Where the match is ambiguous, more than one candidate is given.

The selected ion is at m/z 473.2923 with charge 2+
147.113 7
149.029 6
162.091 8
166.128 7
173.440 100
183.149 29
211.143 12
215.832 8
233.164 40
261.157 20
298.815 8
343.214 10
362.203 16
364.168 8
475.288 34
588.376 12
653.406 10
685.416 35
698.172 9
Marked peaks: 147.113 (y1) | 362.203 (y3) | 475.288 (y4) | 588.376 (y5) | 343.214 (y6^2) | 261.157 (b2) | 685.416 (b6) | 233.164 (a2) | 183.149 (internal PI-CO) | 211.143 (internal PI)
Potential peptides:
1. LFPILTNK, very strong
Modified residues: none
Chemical formula: C46H76N10O11
Calculated mass: 944.5695 Da
Matched intensity: 57%
From protein: Xanthine/uracil/thiamine/ascorbate permease family protein (CD630_21070, Q188H4)
Protein positions: 12-19
Species: Clostridioides difficile
Observed mass: 944.570 Da
Order not fixed by the main ion series: L1-F2

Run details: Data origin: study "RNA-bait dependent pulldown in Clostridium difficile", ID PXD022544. organism=Clostridioides difficile 630. Conditions of this sample: strain: 630; material: cell lysate; extract: RNA-bait pull-down eluate (streptavidin beads). The digesting enzyme was trypsin. Instrument: Orbitrap Fusion; fragmentation: HCD.